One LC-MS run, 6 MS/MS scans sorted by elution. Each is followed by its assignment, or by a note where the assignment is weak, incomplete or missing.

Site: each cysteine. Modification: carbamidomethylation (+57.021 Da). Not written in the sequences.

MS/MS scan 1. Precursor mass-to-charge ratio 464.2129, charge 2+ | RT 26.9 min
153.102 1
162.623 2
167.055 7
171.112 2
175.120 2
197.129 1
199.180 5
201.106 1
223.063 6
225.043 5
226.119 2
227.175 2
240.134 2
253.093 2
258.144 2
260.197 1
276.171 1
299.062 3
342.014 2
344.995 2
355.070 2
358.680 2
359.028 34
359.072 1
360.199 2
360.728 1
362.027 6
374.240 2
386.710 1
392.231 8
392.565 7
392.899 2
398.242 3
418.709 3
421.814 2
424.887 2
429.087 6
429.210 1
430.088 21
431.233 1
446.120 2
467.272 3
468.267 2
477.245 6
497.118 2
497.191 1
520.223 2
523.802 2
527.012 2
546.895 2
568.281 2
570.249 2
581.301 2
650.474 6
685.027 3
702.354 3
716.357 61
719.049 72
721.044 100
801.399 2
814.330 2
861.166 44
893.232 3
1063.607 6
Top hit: IGST(ph)DNIK
Match confidence: 40%
Close rivals: IGS(ph)TDNIK (35%); IGST(ph)DNLK (20%)
Peak identities, taking the likeliest candidate:
260.197: y2
374.240: y3
814.330: y7
171.112: b2
258.144: b3
716.357: y7-H3PO4
358.680: y7-H3PO4^2
153.102: b2-H2O
240.134: b3-H2O
570.249: b6-H3PO4

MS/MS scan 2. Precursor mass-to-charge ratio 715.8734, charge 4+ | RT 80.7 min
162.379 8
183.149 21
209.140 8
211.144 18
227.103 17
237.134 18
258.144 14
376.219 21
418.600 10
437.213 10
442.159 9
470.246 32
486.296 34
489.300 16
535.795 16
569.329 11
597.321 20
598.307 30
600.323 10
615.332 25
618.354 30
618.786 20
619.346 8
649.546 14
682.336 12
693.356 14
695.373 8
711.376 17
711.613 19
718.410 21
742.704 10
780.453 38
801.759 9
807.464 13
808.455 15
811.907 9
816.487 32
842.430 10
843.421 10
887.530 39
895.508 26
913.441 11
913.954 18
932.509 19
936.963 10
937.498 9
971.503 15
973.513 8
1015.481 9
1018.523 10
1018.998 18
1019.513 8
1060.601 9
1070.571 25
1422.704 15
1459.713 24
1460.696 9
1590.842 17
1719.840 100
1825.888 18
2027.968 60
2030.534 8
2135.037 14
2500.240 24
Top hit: QVHIHPLYVEGKPDNDMAVVELTQK
Match confidence: 90%
Chemical formula: C127H202N34O39S | Error: +1.9 ppm | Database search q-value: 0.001
Peak identities:
376.219: y3
489.300: y4
618.354: y5
816.487: y7
887.530: y8
1459.713: y13
936.963: y17^2
1018.523: y18^2
615.332: b5
682.336: b18^3
258.144: y2-NH3
600.323: y5-H2O
597.321: b5-H2O
598.307: b5-NH3
695.373: b6-NH3
807.464: b7-H2O
808.455: b7-NH3
971.503: b8-NH3
1070.571: b9-NH3
535.795: b9-NH3^2
1825.888: b16-NH3
913.441: b16-NH3^2
2027.968: b18-NH3
711.376: p-H2O^4
711.613: p-NH3^4
183.149: internal PL-CO
209.140: internal VH-CO
211.144: internal PL
237.134: internal VH
442.159: internal PDND

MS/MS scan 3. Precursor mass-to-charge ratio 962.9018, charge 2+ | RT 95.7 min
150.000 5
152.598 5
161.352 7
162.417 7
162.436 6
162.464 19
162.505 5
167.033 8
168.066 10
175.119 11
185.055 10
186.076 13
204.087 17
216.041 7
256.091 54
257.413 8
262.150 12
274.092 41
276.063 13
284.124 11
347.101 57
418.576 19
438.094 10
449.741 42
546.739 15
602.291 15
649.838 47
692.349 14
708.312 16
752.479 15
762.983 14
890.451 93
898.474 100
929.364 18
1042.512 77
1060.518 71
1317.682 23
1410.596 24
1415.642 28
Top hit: DCAYGSITS(ph)PTSTLESR
Match confidence: 85%
Close rivals: DCAYGSIT(ph)SPTSTLESR (10%)
These differ only in where the modification sits.
Chemical formula: C75H122N21O34PS | Error: -1.6 ppm
Peak identities, taking the likeliest candidate:
175.119: y1
262.150: y2
692.349: y6
890.451: y8
1415.642: y13
708.312: y13^2
276.063: b2
347.101: b3
1060.518: y10-H3PO4
1317.682: y13-H3PO4

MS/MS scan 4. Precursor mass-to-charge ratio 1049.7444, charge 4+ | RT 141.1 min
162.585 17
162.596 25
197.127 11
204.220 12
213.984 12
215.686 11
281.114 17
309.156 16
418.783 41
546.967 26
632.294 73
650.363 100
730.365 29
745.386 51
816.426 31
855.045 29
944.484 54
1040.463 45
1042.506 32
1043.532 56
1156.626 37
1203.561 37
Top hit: AVSEQHSEATGGDS(ph)PKDESKPPYSYAQLIVQAISSAPDR
Match confidence: 30%
Close rivals: AVSEQHSEATGGDSPKDES(ph)KPPYSYAQLIVQAISSAPDR (5%); AVSEQHSEATGGDSPKDESKPPYS(ph)YAQLIVQAISSAPDR (5%); AVSEQHSEATGGDSPKDESKPPYSY(ph)AQLIVQAISSAPDR (5%)
These differ only in where the modification sits.
Peak identities, taking the likeliest candidate:
632.294: y6
745.386: y7
816.426: y8
944.484: y9
1043.532: y10
1156.626: y11
1040.463: b10

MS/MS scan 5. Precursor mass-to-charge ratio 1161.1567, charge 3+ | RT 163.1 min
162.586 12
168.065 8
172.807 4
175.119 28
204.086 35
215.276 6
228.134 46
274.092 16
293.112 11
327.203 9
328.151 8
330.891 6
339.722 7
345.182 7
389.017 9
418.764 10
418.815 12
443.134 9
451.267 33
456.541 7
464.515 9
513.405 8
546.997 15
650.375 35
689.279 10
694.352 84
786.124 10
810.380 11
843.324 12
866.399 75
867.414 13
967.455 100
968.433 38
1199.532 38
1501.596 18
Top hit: LNVPET(ph)MTEVLDVSDEEGEDTMTGDGGEYLR
Match confidence: 40%
Close rivals: LNVPETMT(ph)EVLDVSDEEGEDTMTGDGGEYLR (30%); LNVPETMTEVLDVS(ph)DEEGEDTMTGDGGEYLR (20%)
These differ only in where the modification sits.
Peak identities, taking the likeliest candidate:
175.119: y1
451.267: y3
694.352: y6
866.399: y8
967.455: y9
1199.532: y11
228.134: b2
327.203: b3
293.112: internal EY

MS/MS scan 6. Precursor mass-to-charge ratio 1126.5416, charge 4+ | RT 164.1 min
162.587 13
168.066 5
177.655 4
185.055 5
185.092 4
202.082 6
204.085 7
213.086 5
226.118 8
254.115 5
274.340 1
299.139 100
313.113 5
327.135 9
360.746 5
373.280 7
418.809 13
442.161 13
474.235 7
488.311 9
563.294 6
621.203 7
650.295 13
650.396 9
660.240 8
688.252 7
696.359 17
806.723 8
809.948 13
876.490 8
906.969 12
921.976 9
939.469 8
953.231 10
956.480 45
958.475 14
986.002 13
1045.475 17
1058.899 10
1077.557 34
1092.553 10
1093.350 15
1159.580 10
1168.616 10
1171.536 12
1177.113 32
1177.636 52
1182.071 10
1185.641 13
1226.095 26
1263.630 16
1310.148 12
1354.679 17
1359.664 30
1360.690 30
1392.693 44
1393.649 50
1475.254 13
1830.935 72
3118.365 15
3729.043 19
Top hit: YYDGSESTELSTLQIIHDPATLAS(ph)PDLLSEVSDMKQDLIK
Match confidence: 90%
Chemical formula: C193H309N46O73PS | Error: +0.7 ppm
Peak identities:
373.280: y3
488.311: y4
1077.557: y9
1392.693: y12
809.948: y14^2
1830.935: y16
1226.095: y22^2
939.469: y25^3
1263.630: y34^3
1354.679: y37^3
327.135: b2
442.161: b3
1159.580: y10-NH3
906.969: y16-H2O^2
986.002: y18-H3PO4^2
1177.113: y22-H3PO4^2
299.139: a2
185.092: internal DP-CO
213.086: internal DP

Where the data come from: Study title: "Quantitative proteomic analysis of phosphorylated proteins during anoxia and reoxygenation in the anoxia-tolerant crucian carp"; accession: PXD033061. The specimen is from Carassius carassius. Conditions of this sample: material: brain; extract: phosphopeptides (TiO2 enrichment). Digestion protease: trypsin. MS used: Q Exactive.